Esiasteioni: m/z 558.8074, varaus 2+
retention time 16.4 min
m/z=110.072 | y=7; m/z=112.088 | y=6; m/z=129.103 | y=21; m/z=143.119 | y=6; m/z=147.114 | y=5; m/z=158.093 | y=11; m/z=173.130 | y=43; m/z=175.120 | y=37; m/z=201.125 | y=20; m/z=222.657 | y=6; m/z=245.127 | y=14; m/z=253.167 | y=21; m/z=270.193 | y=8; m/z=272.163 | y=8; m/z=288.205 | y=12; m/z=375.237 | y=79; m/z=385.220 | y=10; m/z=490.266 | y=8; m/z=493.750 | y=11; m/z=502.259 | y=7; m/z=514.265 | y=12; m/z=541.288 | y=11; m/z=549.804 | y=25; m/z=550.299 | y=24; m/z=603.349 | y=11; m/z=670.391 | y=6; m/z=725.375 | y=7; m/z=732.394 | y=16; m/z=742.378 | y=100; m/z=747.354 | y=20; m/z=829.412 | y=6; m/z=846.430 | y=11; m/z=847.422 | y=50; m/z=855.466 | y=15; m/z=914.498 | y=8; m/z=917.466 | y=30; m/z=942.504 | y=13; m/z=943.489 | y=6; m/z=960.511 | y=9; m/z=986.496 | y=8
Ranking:
1. LRDELDLSR	0.99
Modifications: none
Precursor error: +6.0 ppm
Cleavages seen: 8 of 8
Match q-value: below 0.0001
Assignments: 112.088 (immonium R-NH3), 158.093 (y1-NH3), 175.120 (y1), 245.127 (y2-NH3), 253.167 (b2-NH3), 270.193 (b2), 375.237 (y3), 385.220 (b3), 490.266 (y4), 493.750 (y8-NH3^2), 502.259 (y8^2), 514.265 (b4), 549.804 (p-H2O^2), 550.299 (p-NH3^2), 603.349 (y5), 732.394 (y6), 742.378 (b6), 829.412 (y7-H2O), 847.422 (y7), 855.466 (b7), 914.498 (a8), 942.504 (b8), 986.496 (y8-NH3)
Another precursor seems to contribute: SLAVDEDIQK, 2+, precursor 559.30. Ions: 147.114 (y1), 201.125 (b2), 272.163 (b3), 747.354 (y6), 846.430 (y7), 917.466 (y8)

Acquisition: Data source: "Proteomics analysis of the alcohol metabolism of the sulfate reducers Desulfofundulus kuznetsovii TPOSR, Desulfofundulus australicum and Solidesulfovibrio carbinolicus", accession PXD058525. Sample details: material: cells; genotype: wild type; treatment: electron donor: ethanol; dose: 20 mM; medium: sulfate basal medium with cobalt and vitamin B12; time: mid-exponential phase. For digestion, trypsin was used. Spectra were recorded on Orbitrap Exploris 480 using HCD fragmentation.